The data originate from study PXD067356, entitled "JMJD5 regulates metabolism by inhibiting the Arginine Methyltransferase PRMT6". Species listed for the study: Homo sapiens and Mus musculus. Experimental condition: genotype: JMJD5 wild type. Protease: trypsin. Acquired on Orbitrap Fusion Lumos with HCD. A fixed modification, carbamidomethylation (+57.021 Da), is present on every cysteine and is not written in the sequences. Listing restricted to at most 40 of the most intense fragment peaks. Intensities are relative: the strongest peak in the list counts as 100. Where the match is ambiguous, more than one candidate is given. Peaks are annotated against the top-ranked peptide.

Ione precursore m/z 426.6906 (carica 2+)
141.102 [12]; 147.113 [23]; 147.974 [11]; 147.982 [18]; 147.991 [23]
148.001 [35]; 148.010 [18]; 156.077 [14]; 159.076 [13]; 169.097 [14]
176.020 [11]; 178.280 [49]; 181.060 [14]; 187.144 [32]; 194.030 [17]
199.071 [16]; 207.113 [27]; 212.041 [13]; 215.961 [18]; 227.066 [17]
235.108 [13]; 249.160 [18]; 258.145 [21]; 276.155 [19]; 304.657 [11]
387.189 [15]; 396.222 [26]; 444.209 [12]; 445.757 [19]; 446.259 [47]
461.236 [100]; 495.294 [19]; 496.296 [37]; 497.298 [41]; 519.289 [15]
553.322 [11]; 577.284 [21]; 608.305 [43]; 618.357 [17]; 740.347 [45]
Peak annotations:
147.11	y1
276.16	y2
461.24	y4
608.31	y5
304.66	y5^2
258.15	y2-H2O
387.19	y3-NH3
444.21	y4-NH3
227.07	b2-H2O
Peptide: EDFGQEK (prob. 0.95)
Modifications: none | Elemental formula: C36H53N9O15 | Precursor mass error: +0.6 ppm | Matched intensity: 28% | Organism: Homo sapiens | Stretches of unproven order: E1-D2, G4-Q5